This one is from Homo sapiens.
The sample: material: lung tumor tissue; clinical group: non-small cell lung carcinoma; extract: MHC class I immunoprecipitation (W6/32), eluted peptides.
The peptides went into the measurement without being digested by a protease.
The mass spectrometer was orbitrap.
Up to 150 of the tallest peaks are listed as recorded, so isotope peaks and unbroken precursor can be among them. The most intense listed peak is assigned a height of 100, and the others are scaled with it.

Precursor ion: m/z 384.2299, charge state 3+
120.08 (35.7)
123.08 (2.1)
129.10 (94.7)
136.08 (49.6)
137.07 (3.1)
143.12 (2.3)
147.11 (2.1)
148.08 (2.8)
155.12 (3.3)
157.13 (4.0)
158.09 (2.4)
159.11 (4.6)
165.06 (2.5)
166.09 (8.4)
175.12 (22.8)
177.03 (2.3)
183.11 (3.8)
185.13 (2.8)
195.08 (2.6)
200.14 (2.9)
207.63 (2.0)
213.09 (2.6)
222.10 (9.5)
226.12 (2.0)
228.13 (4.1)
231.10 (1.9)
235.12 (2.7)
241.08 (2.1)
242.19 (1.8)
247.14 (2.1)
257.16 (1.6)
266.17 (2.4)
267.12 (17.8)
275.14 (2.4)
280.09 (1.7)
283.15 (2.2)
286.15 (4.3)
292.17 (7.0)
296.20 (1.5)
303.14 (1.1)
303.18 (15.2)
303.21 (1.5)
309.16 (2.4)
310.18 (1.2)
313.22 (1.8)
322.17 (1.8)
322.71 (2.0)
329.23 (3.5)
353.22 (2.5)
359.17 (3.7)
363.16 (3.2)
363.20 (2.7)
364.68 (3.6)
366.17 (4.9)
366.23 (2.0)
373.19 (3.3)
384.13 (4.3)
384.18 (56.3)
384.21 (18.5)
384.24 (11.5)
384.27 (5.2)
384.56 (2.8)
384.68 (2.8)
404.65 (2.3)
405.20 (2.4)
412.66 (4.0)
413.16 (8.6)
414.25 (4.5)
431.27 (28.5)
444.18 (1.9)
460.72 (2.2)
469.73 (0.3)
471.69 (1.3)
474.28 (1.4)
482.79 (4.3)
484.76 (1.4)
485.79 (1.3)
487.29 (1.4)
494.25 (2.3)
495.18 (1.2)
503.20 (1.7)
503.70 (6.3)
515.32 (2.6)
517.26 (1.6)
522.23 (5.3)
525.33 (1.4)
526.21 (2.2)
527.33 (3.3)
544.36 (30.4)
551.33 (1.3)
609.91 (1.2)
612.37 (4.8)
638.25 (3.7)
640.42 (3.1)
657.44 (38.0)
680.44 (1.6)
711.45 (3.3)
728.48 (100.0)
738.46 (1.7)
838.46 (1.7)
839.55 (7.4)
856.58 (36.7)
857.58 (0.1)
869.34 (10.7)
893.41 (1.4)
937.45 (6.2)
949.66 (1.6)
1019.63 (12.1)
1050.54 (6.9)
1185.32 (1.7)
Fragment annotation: 175.12 [y1 +R]; 303.18 [y2 +Q]; 431.27 [y3 +K]; 544.36 [y4 +L]; 657.44 [y5 +L]; 329.23 [y5(2+)]; 728.48 [y6 +A]; 856.58 [y7 +K]; 1019.63 [y8 +Y]; 494.25 [b4]; 158.09 [y1-17]; 286.15 [y2-17]; 414.25 [y3-17]; 207.63 [y3-17(2+)]; 527.33 [y4-17]; 640.42 [y5-17]; 711.45 [y6-17]; 839.55 [y7-17]; 405.20 [b3-18]; 267.12 [a2]; 157.13 [int. AL-28]; 185.13 [int. AL]; 200.14 [int. KA]; 242.19 [int. LK]; 257.16 [int. KQ]; 292.17 [int. YK]; 313.22 [int. KAL]; 363.20 [int. YKA]; 136.08 [Imm-Y]; 857.58 [y7 M+1]
ID: MYKALLKQR 99%
Modified residues: none
Share of listed intensity explained: 49%
Cleavages seen: 8 of 8